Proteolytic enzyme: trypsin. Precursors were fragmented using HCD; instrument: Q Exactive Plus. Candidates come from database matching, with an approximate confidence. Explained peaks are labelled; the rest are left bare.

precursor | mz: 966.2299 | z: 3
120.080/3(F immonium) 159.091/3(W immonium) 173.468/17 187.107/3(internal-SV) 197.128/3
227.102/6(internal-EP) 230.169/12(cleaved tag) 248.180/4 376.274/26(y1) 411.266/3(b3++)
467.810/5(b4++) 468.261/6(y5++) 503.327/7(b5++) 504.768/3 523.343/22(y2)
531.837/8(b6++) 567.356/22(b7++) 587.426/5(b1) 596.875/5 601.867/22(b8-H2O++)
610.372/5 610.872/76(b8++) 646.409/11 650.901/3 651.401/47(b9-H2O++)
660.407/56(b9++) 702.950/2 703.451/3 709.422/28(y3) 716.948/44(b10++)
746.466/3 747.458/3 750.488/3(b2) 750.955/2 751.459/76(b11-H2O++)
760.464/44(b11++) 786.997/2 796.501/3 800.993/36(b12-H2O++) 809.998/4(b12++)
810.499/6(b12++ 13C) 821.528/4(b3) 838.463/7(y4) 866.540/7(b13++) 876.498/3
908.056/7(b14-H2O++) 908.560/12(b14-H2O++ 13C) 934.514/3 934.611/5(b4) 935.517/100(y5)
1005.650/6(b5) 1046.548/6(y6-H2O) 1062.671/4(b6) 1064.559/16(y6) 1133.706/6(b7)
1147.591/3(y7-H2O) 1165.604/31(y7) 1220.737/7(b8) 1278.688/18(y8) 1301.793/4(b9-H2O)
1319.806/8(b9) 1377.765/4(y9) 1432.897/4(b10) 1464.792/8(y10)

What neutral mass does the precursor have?
2895.668 Da, the result of (m/z minus 1.00728) times 3.

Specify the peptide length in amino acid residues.
Its length is 20 residues.

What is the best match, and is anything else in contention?
(+229.16)-K(+229.16)YALAGASVISVLTEPEWFK(+229.16)
Probability correct: 0.99

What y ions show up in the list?
y1, y2, y3, y4, y5, y6, y7, y8, y9 and y10.

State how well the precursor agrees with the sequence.
m/z calculated: 966.2312. Resulting error: -1.4 ppm.

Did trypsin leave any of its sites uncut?
1 in total, after K1.